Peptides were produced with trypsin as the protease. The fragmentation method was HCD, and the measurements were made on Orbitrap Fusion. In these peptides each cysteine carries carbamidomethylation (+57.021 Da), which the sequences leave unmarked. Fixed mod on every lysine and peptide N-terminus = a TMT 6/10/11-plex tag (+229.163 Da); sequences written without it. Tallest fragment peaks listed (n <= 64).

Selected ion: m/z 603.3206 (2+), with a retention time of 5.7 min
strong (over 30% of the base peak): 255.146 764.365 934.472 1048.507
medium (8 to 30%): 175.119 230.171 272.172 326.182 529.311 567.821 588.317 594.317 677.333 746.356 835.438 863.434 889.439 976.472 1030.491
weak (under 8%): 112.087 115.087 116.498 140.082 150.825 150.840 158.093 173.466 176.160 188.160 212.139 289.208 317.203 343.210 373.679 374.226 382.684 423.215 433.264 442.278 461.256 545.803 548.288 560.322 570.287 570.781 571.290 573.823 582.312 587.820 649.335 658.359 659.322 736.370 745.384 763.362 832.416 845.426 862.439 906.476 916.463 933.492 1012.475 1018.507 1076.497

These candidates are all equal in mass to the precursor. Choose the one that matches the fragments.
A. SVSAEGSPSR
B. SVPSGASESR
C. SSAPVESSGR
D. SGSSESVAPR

Pick D, SGSSESVAPR.

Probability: 0.99
Labelled peaks:
ion	m/z
b8	934.472
y2-NH3	255.146
b6	764.365
b7	863.434
prec-H2O²⁺	594.317
b5	677.333
y5	529.311
tag ion	230.171
y9	889.439
b6-H2O	746.356
y2	272.172
y3-NH3	326.182
y1	175.119
a7	835.438
b1	317.203
b7-H2O	845.426
a5	649.335
b4	548.288
y3	343.210
y7	745.384
b3	461.256
y1-NH3	158.093
y8	832.416
a1	289.208
a8	906.476
a6	736.370
y4	442.278
immonium R-NH3	112.087
y6	658.359
b2	374.226
b8-H2O	916.463
b5-H2O	659.322
a3	433.264